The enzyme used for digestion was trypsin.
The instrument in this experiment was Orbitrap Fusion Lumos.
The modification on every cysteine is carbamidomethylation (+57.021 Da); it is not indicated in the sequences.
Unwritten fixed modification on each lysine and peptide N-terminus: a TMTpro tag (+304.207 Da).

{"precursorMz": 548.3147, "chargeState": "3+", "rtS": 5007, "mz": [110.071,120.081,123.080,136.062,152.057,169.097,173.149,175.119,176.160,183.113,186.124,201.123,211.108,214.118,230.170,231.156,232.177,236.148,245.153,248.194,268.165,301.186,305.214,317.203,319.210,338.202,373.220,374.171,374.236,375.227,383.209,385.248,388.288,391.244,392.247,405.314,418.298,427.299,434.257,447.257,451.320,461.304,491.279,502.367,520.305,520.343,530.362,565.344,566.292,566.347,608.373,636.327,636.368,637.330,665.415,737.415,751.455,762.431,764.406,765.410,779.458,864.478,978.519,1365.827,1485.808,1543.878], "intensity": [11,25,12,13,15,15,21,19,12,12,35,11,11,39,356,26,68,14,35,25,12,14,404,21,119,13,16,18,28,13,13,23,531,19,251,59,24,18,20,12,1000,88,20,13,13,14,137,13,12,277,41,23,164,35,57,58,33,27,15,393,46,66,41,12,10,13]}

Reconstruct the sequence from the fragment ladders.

For precursor m/z 548.3147 and charge 3+: neutral mass 1641.922 Da.

y ladder, starting at 19.018 for water plus a proton, read from the C-terminus:
y1 451.320: +432.302 = K(+304.21)
y2 566.347: +115.027 = D
y3 665.415: +99.068 = V
y4 779.458: +114.043 = N
Step from the final y ion to the whole peptide (MH+): 863.47 = a stretch that the mass alone does not identify

Beginning at a proton (1.007), read the b ions from the N-terminus:
b1 392.247: +391.240 = S with the terminal +304.21
b3 636.368: +244.121 = a gap (could be F + P, or L/I + M, in either order)
b4 765.410: +129.042 = E
b5 864.478: +99.068 = V
b6 978.519: +114.041 = N
Step from the final b ion to the whole peptide (MH+ - H2O): 646.40 = a stretch that the mass alone does not identify

That gives S[gap 244.121]EVNVDK; these steps do not settle the rest.

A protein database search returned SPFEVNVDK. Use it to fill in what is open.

244.121: PF, 244.121 by calculation
Peptide mass: 1641.922 Da (calculated).

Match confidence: almost certain
What each peak is: 120.08 (F immonium), 186.12 (internal VN-CO), 214.12 (internal VN), 305.21 (whole tag), 374.17 (internal PFE), 392.25 (b1+), 451.32 (y1+), 461.30 (a2+), 566.35 (y2+), 608.37 (a3+), 636.37 (b3+), 665.42 (y3+), 737.42 (a4+), 762.43 (y4-NH3+), 765.41 (b4+), 779.46 (y4+), 864.48 (b5+), 978.52 (b6+)